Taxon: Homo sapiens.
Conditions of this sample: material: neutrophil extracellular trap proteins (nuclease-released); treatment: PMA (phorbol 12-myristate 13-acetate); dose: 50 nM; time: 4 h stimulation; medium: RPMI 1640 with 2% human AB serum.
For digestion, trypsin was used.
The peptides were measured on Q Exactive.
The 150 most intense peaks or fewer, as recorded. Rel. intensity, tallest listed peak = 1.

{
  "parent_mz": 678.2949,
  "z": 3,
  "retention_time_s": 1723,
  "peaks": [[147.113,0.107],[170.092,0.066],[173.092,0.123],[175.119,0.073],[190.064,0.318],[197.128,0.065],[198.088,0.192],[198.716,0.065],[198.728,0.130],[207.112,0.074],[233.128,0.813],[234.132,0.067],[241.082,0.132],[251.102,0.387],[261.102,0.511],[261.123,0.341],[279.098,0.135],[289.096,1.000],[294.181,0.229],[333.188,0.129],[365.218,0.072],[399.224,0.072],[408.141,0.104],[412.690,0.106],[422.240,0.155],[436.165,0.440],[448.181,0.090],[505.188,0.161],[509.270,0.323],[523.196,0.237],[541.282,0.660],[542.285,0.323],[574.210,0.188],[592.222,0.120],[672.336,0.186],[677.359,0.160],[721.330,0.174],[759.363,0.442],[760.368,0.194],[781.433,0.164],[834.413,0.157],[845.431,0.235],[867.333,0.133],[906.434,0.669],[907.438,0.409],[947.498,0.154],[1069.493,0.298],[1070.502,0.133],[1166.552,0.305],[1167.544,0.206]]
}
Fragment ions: y1 +K = 147.113, y2 +F = 294.181, y3 +A = 365.218, y4 +G = 422.240, y5 +S = 509.270, y6 +Y = 672.336, y7 +S = 759.363, y8 +F = 906.434, y9 +Y = 1069.493, y10 +P = 1166.552, b2 +(+57.02)-C(+57.02)A = 289.096, b3 +F = 436.165, b4 +S = 523.196, b7 +SQE = 867.333, b4-H2O = 505.188, b5-H2O = 592.222, a1 = 190.064, a2 = 261.102, int PY-CO = 233.128, int SY = 251.102, int PY = 261.123, int PY-CO 13C = 234.132, y7 13C = 760.368, y8 13C = 907.438, y9 13C = 1070.502
Peptide matches:
- (+57.02)-C(+57.02)AFSSQEPYFSYSGAFK 75%
Neutral mass: 2031.863 Da